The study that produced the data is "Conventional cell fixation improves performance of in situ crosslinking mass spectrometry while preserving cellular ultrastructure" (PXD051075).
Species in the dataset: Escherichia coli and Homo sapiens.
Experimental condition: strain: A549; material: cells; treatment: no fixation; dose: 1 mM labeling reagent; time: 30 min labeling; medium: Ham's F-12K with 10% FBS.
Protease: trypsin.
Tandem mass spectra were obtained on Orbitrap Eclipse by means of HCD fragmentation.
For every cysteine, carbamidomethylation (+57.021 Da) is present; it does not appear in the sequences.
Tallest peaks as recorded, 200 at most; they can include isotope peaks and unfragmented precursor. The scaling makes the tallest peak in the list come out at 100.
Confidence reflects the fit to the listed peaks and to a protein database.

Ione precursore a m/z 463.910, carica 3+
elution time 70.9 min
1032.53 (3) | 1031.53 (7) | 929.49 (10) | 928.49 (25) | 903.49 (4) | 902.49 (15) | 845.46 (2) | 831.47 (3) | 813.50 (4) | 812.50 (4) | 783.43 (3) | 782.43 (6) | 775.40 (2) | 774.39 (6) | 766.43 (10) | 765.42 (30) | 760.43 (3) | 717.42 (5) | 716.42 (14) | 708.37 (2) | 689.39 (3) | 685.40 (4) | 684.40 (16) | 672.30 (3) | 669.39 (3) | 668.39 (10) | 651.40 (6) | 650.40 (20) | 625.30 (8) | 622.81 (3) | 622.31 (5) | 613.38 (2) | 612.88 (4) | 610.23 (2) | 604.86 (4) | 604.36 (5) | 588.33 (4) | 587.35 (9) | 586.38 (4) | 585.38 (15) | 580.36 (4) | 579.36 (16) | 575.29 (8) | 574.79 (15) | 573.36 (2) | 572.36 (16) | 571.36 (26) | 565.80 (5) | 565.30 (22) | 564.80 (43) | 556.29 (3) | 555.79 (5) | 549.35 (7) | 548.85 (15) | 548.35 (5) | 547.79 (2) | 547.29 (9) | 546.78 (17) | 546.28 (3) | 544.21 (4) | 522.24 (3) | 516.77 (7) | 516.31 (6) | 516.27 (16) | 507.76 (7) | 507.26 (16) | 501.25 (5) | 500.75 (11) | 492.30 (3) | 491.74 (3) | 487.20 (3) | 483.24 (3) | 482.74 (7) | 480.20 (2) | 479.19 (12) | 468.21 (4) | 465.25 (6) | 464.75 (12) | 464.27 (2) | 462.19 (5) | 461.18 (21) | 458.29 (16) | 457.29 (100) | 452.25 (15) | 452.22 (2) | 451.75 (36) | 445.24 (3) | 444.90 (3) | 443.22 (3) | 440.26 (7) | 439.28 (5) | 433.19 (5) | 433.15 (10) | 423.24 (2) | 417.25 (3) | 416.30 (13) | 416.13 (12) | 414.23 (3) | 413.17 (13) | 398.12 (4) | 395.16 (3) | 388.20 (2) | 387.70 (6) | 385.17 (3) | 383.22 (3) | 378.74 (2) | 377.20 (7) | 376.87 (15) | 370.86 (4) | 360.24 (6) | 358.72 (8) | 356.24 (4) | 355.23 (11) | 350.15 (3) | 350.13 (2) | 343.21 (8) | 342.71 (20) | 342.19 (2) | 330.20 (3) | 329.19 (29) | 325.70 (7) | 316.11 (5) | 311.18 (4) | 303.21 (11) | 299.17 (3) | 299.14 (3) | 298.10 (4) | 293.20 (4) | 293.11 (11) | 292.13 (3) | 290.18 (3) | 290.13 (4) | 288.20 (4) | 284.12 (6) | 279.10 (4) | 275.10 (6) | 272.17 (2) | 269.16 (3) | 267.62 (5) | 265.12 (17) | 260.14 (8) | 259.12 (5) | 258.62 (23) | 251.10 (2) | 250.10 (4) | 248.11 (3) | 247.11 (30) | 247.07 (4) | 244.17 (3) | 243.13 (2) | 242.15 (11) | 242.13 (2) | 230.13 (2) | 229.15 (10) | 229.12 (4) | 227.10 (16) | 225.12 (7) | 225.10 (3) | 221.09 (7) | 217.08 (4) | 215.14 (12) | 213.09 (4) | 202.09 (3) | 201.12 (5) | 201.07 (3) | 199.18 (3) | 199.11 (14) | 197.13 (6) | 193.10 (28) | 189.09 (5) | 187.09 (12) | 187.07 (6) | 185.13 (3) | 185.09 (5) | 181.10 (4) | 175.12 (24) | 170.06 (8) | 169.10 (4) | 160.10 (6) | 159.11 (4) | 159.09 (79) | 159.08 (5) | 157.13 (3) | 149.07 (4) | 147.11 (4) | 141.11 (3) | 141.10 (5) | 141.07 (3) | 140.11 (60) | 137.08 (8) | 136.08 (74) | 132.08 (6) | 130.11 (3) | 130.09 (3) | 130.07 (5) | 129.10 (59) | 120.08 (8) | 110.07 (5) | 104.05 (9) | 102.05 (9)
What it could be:
1) GK[+56.0262]GYYDAYLKR: 0.90
Molecular formula: C65H96N16O18; Monoisotopic mass: 1388.7089 Da; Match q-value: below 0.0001; Protein's organism: Homo sapiens
Peak assignments:
immonium Y 136.08
immonium Y iso1 137.08
y1 175.12
b2-NH3 225.12
b2 242.15
y4 2+ 290.18
b3 299.17
y2 303.21
y5 2+ 325.70
y6 2+ 383.22
y3 416.30
y10 3+ 444.90
y10 3+ iso1 445.24
y8 2+ 546.28
y9 2+ 574.79
y9 2+ iso1 575.29
y4 579.36
y4 iso1 580.36
y5 650.40
y5 iso1 651.40
y6 765.42
y6 iso1 766.43
y7 928.49
y7 iso1 929.49